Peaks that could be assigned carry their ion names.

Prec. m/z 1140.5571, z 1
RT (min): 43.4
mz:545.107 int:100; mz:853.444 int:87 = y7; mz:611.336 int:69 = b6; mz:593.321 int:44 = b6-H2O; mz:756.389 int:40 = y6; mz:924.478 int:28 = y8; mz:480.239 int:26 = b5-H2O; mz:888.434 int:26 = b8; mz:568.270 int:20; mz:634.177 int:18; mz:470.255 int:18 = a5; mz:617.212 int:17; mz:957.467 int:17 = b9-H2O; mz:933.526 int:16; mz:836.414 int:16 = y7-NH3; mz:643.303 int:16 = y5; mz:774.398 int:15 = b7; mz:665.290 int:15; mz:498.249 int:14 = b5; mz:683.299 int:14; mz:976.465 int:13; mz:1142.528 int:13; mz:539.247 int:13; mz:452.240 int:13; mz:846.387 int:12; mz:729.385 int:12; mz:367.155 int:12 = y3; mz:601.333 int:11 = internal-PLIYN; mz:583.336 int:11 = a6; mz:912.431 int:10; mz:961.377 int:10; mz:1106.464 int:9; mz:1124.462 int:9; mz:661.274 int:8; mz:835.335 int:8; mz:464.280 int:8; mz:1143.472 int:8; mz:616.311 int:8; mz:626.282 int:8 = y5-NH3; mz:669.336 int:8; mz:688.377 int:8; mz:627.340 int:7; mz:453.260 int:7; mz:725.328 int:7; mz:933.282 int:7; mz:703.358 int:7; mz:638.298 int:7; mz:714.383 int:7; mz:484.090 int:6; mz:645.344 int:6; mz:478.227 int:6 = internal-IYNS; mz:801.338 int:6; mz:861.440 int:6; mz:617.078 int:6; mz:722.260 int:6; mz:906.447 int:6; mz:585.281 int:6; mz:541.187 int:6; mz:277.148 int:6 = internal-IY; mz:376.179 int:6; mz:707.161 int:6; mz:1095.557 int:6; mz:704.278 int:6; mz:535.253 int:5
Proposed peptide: ESAPLIYNSF
Assignment confidence: confident, 99%
Bonds covered: 7 of 9 | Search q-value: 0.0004

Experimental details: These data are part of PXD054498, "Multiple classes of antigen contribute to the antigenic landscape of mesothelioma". The sample was taken from Homo sapiens. Sample details: material: pleural effusion cells; clinical group: epithelioid malignant pleural mesothelioma; extract: HLA class I peptides (W6/32 immunoprecipitation). Digestion: none; peptides measured without protease treatment. Instrument of acquisition: Bruker Daltonics timsTOF series.